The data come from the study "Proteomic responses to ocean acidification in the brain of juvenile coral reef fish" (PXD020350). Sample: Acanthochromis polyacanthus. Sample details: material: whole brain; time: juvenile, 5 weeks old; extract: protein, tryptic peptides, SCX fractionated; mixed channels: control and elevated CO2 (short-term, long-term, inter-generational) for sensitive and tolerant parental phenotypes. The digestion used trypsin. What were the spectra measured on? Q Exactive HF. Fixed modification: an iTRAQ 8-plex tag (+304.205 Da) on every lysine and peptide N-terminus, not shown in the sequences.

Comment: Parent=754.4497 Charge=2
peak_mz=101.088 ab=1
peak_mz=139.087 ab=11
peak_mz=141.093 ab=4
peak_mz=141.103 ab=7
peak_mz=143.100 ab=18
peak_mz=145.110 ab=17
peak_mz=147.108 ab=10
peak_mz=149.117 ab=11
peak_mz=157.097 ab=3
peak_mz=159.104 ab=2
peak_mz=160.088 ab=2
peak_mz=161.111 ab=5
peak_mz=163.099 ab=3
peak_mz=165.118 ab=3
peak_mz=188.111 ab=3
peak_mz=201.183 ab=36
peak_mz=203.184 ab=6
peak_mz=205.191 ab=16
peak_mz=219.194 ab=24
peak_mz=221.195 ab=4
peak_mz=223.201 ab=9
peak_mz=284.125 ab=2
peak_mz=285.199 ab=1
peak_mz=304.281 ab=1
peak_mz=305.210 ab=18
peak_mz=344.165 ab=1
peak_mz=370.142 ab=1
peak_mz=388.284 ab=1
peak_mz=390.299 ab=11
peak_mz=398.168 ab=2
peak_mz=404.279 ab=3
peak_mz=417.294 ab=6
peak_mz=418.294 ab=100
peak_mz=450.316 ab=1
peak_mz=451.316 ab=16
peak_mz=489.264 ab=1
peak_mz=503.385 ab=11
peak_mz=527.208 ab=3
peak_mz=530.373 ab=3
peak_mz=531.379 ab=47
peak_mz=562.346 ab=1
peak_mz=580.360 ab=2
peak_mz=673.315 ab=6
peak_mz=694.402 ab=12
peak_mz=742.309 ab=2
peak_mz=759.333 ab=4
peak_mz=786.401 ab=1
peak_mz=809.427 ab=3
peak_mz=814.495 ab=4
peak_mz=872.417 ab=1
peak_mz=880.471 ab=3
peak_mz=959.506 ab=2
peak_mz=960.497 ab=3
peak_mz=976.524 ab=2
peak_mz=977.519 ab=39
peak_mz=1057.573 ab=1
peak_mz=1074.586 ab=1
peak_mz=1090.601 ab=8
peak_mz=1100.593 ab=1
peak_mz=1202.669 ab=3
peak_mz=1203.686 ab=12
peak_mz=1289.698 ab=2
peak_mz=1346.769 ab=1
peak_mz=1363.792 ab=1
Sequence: LIPADNEK
Match probability: 0.99
Chemical formula: C53[13C]14H114N16[15N]2O20; Calculated mass: 1506.8867 Da; Matched intensity: 53%; Backbone bonds with an ion: 7 of 7; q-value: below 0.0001; Order not fixed by the main ion series: none
Peak annotations: 418.29 [b1], 531.38 [b2], 977.52 [y6], 305.21 [whole tag], 451.32 [y1], 694.40 [y3], 390.30 [a1], 503.39 [a2], 1090.60 [y7], 814.50 [b5], 527.21 [internal-PADNE], 960.50 [y6-17], 809.43 [y4], 880.47 [y5], 284.13 [internal-PAD], 580.36 [y2], 398.17 [internal-PADN], 959.51 [y6-18], 562.35 [y2-18], 1057.57 [b7], 489.26 [y6(2+)]